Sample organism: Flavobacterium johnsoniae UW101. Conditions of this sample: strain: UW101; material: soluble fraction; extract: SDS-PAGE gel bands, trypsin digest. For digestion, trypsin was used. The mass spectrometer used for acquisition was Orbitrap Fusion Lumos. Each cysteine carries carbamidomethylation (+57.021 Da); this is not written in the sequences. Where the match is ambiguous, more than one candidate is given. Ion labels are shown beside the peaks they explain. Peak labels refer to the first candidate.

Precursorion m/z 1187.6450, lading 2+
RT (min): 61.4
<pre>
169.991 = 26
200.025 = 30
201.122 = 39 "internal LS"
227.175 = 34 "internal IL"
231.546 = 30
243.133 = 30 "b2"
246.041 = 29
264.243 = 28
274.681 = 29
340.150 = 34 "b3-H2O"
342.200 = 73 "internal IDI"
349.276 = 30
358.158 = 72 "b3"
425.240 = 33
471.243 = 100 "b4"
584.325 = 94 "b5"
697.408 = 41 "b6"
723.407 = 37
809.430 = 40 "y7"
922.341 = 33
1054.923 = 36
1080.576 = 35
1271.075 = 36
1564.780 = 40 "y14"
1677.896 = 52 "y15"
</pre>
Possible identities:
- EIDILILDLDLEGLSSIFEVK, probable
Formula: C109H180N22O36
Monoisotopic mass: 2373.2931 Da
Precursor mass error: -7.4 ppm
Backbone bonds with an ion: 7 of 20
Source protein: Two component transcriptional regulator, LuxR family (Fjoh_1791, A5FJ00)
Protein's organism: Flavobacterium johnsoniae
Stretches of unproven order: E1-I2, D8-L14, S15-K21